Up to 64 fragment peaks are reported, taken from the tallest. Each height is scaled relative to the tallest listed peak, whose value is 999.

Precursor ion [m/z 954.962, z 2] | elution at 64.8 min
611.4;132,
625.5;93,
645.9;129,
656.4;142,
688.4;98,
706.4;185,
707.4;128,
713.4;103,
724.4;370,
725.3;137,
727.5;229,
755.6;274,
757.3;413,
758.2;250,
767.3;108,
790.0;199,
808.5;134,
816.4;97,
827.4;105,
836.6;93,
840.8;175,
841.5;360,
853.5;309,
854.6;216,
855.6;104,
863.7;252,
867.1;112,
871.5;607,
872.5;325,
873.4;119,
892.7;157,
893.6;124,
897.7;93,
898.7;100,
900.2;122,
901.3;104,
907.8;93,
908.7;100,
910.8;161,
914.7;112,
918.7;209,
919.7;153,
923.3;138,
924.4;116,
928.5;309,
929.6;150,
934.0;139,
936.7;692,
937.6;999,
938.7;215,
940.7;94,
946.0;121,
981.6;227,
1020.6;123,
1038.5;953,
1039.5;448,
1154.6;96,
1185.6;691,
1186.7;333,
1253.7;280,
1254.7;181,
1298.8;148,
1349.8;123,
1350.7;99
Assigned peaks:
ion	m/z
b5	611.4
y6	656.4
b6-H2O	706.4
b6	724.4
b6+i	725.3
y7	755.6
b7-H2O	853.5
b7	871.5
b7+i	872.5
b8	928.5
b8+i	929.6
precursor-H2O^2	946.0
y9	981.6
y10-H2O	1020.6
y10	1038.5
y10+i	1039.5
b10	1154.6
y11	1185.6
y11+i	1186.7
b11	1253.7
b11+i	1254.7
y12	1298.8
Assignment: FTFSQIFGPEVGQASFF (strong)
Modifications: none
Explained intensity: 46%
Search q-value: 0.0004
Species: Homo sapiens
Measured neutral mass: 1907.909 Da
Cleavage: one end was not made by the enzyme
Order taken from the database: F1-Q5, P9-E10, G12-F17

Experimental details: The sample was sourced from Homo sapiens. The proteins had been digested by trypsin. Fragments were measured at unit resolution, so match them within 0.5 m/z.